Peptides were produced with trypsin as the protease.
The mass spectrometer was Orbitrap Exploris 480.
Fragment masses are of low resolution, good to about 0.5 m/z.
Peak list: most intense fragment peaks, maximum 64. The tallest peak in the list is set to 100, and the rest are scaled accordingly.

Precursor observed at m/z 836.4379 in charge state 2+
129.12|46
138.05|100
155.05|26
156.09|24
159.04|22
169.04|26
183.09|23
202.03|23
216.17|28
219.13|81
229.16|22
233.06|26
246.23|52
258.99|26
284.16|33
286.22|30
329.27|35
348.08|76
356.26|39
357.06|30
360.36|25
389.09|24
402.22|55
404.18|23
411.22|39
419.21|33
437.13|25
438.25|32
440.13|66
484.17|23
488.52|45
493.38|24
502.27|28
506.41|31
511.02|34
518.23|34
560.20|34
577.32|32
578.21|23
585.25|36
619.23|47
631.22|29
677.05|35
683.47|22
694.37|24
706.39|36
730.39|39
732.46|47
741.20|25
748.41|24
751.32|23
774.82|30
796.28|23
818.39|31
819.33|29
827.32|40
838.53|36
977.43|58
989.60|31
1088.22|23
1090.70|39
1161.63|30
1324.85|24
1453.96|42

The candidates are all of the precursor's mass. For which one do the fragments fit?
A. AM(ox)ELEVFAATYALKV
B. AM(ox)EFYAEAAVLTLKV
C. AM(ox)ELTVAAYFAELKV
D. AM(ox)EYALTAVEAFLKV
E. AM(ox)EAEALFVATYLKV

AM(ox)EYALTAVEAFLKV, candidate D. Matched b and y fragment ions: 7 for A, 5 for B, 9 for C, 13 for D and 9 for E.

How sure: 99%
Peak identities:
y2	246.23
y4	506.41
y5	577.32
y6	706.39
y9	977.43
y10	1090.70
y11	1161.63
y12	1324.85
y13	1453.96
b2	219.13
b3	348.08
b7	796.28
y2-17	229.16
b2-17	202.03
precursor-18^2+	827.32